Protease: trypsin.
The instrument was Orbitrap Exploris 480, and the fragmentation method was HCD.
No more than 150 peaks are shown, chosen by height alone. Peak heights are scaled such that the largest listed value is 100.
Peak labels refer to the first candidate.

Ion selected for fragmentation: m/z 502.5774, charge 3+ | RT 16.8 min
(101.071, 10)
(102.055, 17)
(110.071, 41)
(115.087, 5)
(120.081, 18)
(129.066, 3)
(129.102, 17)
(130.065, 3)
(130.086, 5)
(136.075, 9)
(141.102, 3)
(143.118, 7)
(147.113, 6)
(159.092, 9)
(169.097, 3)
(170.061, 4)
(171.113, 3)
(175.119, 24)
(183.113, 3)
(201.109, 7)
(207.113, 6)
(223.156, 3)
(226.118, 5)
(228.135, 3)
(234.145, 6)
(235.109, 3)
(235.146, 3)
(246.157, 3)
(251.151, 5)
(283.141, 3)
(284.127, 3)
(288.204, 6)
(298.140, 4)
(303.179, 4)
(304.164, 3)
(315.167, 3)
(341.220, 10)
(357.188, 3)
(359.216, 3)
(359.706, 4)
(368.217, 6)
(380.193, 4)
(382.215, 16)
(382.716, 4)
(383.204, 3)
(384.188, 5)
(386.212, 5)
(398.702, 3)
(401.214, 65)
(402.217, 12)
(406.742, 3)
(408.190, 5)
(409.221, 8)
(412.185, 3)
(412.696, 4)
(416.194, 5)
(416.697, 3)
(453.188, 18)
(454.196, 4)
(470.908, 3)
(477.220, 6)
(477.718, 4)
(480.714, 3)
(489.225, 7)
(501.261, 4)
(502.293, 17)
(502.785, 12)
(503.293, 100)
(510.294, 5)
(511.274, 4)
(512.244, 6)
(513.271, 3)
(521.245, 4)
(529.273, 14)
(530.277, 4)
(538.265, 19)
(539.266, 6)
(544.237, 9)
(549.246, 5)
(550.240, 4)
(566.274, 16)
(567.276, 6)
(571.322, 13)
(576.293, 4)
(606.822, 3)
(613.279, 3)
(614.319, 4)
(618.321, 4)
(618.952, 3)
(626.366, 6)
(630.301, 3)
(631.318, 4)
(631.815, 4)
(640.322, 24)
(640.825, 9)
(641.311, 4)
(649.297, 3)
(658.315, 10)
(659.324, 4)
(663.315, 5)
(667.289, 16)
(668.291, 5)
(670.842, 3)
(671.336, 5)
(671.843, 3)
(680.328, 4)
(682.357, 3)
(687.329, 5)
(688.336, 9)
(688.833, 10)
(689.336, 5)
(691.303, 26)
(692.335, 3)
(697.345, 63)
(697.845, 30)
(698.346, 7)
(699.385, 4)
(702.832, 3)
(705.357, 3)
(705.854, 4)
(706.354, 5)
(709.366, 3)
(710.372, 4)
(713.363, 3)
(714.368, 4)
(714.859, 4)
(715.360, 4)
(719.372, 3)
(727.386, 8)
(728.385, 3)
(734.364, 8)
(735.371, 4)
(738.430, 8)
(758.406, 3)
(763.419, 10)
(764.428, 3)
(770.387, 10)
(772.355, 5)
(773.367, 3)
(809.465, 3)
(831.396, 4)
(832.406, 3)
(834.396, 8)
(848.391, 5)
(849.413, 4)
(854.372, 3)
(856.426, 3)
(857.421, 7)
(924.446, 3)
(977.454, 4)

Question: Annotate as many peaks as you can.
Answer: 175.12 y1 +R, 304.16 y2 +E, 401.21 y3 +P, 201.11 y3^2+, 529.27 y4 +Q, 658.32 y5 +E, 772.36 y6 +N, 453.19 b3 +WEH, 566.27 b4 +L, 663.32 b5 +P, 734.36 b6 +A, 848.39 b7 +N, 977.45 b8 +E, 489.23 b8^2+, 383.20 y3-H2O, 384.19 y3-NH3, 512.24 y4-NH3, 416.19 b7-NH3^2+, 480.71 b8-NH3^2+, 283.14 int(PAN), 380.19 int(EHL), 412.19 int(PANE), 101.07 immonium Q, 102.06 immonium E, 110.07 immonium H, 159.09 immonium W, 402.22 y3 isotope, 416.70 b7-NH3^2+ isotope, 454.20 b3 isotope, 530.28 y4 isotope, 567.28 b4 isotope, 659.32 y5 isotope, 735.37 b6 isotope

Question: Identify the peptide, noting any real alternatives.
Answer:
- WEHLPANEQPER, probability 99%